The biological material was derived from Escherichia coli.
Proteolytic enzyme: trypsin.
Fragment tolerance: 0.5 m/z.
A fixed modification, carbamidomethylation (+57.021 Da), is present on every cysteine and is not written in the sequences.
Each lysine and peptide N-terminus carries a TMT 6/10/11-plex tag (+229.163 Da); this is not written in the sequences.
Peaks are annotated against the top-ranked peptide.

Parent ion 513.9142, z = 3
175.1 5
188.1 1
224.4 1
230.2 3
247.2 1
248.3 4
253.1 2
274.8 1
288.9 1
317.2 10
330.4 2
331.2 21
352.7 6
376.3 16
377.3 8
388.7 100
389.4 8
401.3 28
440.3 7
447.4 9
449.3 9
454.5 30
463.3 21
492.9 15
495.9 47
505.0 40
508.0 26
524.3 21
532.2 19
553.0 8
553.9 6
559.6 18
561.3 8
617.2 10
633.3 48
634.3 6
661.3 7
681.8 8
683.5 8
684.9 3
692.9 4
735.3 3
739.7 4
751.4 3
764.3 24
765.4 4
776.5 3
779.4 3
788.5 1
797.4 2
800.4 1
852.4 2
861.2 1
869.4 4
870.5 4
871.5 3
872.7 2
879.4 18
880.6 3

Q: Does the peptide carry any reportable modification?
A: No, there is none to report.

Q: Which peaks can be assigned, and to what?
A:
- y(1) +R, 175.1
- y(3) +PE, 401.3
- y(4) +M, 532.2
- y(5) +T, 633.3
- y(5)^2, 317.2
- y(6) +M, 764.3
- y(7) +D, 879.4
- y(7)^2, 440.3
- b(1) +F, 377.3
- b(2) +F, 524.3
- b(3) +H, 661.3
- b(3)^2, 331.2
- b(4) +D, 776.5
- b(5)^2 +M, 454.5
- b(6)^2 +T, 505.0
- b(9)^2 +MPE, 683.5
- b(6)-H2O^2, 495.9
- b(7)-H2O^2, 561.3
- b(4)^2 or y(9)^3, 388.7
- precursor-H2O^3, 508.0
- y(5)+i, 634.3
- y(6)+i, 765.4
- y(7)+i, 880.6

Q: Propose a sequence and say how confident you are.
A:
1) FFHDMTMPER	confident, 99%

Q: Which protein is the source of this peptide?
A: Thymidine phosphorylase (deoA, Q8XB35), residues 47 to 56.

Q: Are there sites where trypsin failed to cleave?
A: None present.

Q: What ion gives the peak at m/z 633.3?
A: mz=633.3; ion=y(5); description=the last 5 residues (TMPER), charge 1+

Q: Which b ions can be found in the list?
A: b1, b2, b3, b4, b5, b6 and b9.